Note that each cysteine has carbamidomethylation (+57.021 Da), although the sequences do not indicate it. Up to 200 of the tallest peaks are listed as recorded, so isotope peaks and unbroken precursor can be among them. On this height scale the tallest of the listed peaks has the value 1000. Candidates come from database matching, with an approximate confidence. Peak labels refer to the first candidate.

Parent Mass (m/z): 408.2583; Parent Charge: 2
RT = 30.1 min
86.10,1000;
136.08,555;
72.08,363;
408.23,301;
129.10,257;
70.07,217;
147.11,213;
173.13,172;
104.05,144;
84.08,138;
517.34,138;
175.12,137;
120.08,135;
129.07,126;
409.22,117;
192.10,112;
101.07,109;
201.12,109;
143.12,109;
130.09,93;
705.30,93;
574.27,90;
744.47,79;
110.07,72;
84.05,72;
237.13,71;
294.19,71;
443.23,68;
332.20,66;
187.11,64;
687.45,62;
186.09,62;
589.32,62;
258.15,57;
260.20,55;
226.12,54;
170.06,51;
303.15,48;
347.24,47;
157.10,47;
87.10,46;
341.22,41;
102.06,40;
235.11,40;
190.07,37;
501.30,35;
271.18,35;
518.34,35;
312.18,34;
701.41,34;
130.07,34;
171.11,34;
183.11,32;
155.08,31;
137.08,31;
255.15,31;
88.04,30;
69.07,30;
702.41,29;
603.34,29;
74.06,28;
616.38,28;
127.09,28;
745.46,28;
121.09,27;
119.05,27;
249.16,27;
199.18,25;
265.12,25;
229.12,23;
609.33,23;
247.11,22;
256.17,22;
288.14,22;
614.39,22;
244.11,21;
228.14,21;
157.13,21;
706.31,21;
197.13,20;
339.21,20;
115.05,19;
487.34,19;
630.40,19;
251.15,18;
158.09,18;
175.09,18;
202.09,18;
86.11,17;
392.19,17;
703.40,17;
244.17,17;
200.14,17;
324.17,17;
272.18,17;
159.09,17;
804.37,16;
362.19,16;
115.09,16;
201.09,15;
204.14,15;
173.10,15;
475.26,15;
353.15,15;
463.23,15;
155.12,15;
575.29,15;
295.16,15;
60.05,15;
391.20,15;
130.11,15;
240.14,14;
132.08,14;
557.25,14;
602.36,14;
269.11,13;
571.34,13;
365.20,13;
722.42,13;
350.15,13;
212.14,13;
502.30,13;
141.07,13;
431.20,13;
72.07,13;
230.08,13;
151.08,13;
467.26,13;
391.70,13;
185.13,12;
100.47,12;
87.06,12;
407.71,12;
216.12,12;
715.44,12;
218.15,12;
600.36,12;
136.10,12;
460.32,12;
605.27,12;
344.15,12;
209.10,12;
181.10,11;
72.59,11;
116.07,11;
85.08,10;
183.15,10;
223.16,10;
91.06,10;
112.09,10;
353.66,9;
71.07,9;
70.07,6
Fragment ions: immonium S = 60.05; immonium K-NH3 = 84.08; immonium K-NH3 M+1 = 85.08; immonium L/I = 86.10; immonium L/I M+1 = 87.10; a2 = 101.07; b2 = 129.07; y1-H2O = 129.10; y1-NH3 = 130.09; y1-H2O M+1 = 130.11; y1 = 147.11; a3 = 158.09; b3 = 186.09; int GGL = 228.14; y2 = 260.20; int GLGI = 341.22; y3 = 347.24; y4 = 460.32; y5 = 517.34; y7 = 687.45; y8 = 744.47
Top hit: AGGLGISIK
How sure: firm, 99%
Close rivals: n/a
PTMs: none | Chemical formula: C36H66N10O11 | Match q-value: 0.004 | Peptide ends: one end was not made by the enzyme

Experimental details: This one is from Homo sapiens. Recorded for this sample: strain: HK-2; material: cells. Cleaved with trypsin. Fragment spectra were generated by HCD and measured on Q Exactive.